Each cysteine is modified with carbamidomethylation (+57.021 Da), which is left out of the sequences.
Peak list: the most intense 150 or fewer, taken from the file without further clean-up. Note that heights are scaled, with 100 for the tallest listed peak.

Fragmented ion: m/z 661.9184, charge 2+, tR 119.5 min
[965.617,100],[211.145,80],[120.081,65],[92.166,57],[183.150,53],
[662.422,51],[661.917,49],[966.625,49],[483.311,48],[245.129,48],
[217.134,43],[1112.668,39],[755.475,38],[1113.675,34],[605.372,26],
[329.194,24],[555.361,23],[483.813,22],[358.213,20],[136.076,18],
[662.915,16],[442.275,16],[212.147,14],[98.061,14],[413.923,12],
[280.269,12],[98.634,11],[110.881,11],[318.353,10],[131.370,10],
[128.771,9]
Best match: IPFPLSLILPGR (very high, 99%)
Elemental formula: C65H107N15O14 | Theoretical neutral mass: 1321.8122 Da | Mass error: +7.6 ppm | Backbone bonds with an ion: 7 of 11 | Source protein: Metaxin (Mtx3, D3YTP3) | Protein's organism: Mus musculus | Order taken from the database: P4-L5, S6-L7, P10-R12
Fragment ions: y3 at 329.19; y4 at 442.28; y5 at 555.36; y7 at 755.48; y9 at 965.62; y9^2 at 483.31; y11^2 at 605.37; b2 at 211.15; b3 at 358.21; a2 at 183.15; precursor^2 at 661.92; int. PF-28 at 217.13; int. PF at 245.13; Imm-F at 120.08; b2 isotope at 212.15; y9^2 isotope at 483.81; precursor^2 isotope at 662.42; y9 isotope at 966.63

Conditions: Organism: Mus musculus. Recorded for this sample: material: brain tryptic digest; dose: 100 ng peptide injected. The protease here was trypsin. Spectra from Q Exactive, fragmentation method HCD.